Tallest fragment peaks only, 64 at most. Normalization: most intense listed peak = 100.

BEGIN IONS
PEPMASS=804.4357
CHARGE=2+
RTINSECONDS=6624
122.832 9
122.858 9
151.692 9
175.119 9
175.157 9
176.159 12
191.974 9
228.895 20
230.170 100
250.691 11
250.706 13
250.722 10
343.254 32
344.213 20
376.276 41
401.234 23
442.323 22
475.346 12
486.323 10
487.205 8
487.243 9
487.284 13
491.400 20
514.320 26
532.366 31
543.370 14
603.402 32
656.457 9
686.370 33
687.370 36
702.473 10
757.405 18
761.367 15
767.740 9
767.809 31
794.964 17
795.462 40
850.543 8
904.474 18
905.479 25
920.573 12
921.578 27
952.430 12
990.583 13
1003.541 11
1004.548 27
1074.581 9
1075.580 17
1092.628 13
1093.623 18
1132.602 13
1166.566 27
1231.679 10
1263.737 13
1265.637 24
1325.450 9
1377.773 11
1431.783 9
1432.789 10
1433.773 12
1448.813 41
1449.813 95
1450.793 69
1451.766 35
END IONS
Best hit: (+229.16)-LVTLGYNPSMGAR
Chance of being right: 0.50
Measured neutral mass: 1606.857 Da
Identified fragments: whole tag (230.170); b1 (343.254); y11 (1166.566); y12 (1265.637); b2 (442.323); b3 (543.370); b7 (990.583); b12 (1433.773); y9 (952.430); y1 (175.119); b4 (656.457)

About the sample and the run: Taxon: Lacticaseibacillus rhamnosus. Recorded for this sample: strain: BS-Pro-8 (KCTC 15876BP); material: bacterial vesicles (extracellular vesicles and cell-derived vesicles, pooled); method: TMT 6-plex, nano-LC C18, Orbitrap Exploris 480; tmt channels: extracellular vesicles and cell-derived vesicles. Digestion of the proteins employed trypsin. Fragment ions were generated by HCD.